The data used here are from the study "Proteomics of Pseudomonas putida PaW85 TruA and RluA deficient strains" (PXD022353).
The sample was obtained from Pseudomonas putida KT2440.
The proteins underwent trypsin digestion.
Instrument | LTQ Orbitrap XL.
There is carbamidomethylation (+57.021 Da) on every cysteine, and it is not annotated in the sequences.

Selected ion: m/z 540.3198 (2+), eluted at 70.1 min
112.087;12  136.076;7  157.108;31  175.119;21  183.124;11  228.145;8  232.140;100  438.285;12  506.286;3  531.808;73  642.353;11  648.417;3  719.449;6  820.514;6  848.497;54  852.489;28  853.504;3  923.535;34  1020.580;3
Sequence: RAPLPLAEGR
Probability: 0.99
PTMs: none | Formula: C47H82N16O13 | Theoretical neutral mass: 1078.6247 Da | Error: +0.3 ppm | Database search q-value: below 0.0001 | Protein's organism: Pseudomonas putida | Measured neutral mass: 1078.625 Da
Ions assigned:
ion	m/z
immonium R-NH3	112.087
y1-H2O	157.108
y1	175.119
b2	228.145
y2	232.140
b4	438.285
prec-NH3^2	531.808
y6	642.353
b6	648.417
b7	719.449
b8	848.497
y8	852.489
y9	923.535